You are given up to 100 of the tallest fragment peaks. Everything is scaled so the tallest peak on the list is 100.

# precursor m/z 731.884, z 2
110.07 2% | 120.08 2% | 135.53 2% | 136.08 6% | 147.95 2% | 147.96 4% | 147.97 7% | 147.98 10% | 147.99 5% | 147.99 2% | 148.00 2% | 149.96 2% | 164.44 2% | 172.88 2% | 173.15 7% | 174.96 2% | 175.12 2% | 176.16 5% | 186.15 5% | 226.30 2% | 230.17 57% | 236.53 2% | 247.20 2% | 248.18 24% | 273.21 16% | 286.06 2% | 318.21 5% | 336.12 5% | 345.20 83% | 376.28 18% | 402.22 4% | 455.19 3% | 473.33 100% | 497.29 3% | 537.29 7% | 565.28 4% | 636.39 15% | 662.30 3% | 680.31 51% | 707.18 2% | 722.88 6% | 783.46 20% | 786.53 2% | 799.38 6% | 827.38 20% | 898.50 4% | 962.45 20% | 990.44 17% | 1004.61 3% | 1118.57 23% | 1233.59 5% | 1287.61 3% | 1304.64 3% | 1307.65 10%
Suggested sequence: (tmt)-N(deam)GYDFYPK(tmt), confident
Elemental formula: C64[13C]8H101N11[15N]2O19
Backbone bonds with an ion: 7 of 7
Protein: Tripeptidyl-peptidase 2 (TPP2, A0A8C0TQ75)
Protein's organism: Canis lupus
Order not fixed by the main ion series: none
Identified fragments: y2 (473.33) | b1 (345.20) | intact tag (230.17) | b4 (680.31) | y7 (1118.57) | b5 (827.38) | y4 (783.46) | a6 (962.45) | y1 (376.28) | b6 (990.44) | y3 (636.39) | a3 (537.29) | prec-H2O++ (722.88) | Y immonium (136.08) | a5 (799.38) | internal GYD (336.12) | y5 (898.50) | b3 (565.28) | b2 (402.22) | b4-H2O (662.30) | F immonium (120.08)

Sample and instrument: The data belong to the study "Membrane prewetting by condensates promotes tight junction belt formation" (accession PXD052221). Organism: Canis lupus familiaris. Sample conditions: strain: MDCK-II. Enzyme: trypsin. The spectra were recorded on Orbitrap Fusion Lumos.